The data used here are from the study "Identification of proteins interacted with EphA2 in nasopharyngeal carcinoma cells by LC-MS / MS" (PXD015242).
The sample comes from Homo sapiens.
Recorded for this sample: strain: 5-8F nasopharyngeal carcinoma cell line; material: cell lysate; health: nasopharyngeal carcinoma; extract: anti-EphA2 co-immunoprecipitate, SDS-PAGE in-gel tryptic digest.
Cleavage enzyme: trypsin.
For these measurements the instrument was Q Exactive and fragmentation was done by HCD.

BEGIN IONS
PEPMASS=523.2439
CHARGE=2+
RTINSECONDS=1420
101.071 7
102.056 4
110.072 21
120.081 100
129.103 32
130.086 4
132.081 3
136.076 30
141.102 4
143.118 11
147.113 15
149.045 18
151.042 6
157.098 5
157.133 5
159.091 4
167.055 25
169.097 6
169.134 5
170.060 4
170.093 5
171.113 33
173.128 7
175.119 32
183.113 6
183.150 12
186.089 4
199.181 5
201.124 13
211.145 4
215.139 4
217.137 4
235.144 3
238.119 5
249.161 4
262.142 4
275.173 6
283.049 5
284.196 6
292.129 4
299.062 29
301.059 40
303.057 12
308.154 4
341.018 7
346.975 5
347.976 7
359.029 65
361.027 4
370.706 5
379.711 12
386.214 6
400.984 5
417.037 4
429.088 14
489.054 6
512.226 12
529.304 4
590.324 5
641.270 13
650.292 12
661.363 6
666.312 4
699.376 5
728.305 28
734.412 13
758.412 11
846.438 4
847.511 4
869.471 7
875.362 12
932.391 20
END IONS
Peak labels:
mz,ion
120.081,Imm-F
171.113,b2+
175.119,y1+
136.076,Imm-Y
728.305,y5+
932.391,y7+
641.270,y4+
875.362,y6+
512.226,y3+
143.118,a2+
102.056,Imm-E
292.129,GFS internal
Rank 1: LGFSEYC[+71.0371]R
Confidence: 75%
Other candidates: n/a
Measured neutral mass: 1044.473 Da